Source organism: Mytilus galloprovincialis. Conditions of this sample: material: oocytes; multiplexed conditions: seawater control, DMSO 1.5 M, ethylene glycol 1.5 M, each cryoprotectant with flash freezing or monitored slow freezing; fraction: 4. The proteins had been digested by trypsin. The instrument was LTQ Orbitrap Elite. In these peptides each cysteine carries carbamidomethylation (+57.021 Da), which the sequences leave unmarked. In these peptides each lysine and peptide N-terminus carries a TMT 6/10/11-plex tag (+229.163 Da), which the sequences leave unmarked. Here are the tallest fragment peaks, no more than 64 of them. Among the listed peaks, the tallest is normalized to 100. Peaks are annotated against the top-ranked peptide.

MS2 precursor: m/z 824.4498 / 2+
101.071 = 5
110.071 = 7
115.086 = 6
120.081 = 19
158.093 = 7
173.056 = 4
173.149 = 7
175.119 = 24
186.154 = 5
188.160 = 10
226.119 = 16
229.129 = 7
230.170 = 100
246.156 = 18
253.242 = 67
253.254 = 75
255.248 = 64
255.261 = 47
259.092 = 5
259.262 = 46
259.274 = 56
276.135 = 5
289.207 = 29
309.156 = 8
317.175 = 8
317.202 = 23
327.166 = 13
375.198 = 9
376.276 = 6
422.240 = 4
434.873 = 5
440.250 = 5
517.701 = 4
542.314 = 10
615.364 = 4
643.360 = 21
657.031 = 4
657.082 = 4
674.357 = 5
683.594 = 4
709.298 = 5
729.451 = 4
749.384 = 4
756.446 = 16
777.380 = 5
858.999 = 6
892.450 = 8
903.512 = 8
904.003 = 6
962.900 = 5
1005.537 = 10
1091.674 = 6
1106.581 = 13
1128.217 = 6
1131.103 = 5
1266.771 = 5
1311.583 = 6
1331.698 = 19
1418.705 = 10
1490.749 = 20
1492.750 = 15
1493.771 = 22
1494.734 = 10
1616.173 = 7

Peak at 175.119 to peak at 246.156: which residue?
The two peaks differ by 71.037; this matches alanine (A), residue mass 71.037.

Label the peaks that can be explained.
imm Q: 101.071
imm F: 120.081
y1-NH3: 158.093
y1: 175.119
y2-NH3: 229.129
tag ion: 230.170
y2: 246.156
a1: 289.207
int. PQT-H2O: 309.156
b1: 317.202
int. PQT: 327.166
y3: 375.198
int. PQTL: 440.250
b3: 542.314
a4: 615.364
b4: 643.360
b5: 756.446
y7: 892.450
b6: 903.512
y8: 1005.537
y9: 1106.581
y11: 1331.698

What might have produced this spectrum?
SPQTLFQLEEAR, probability 99%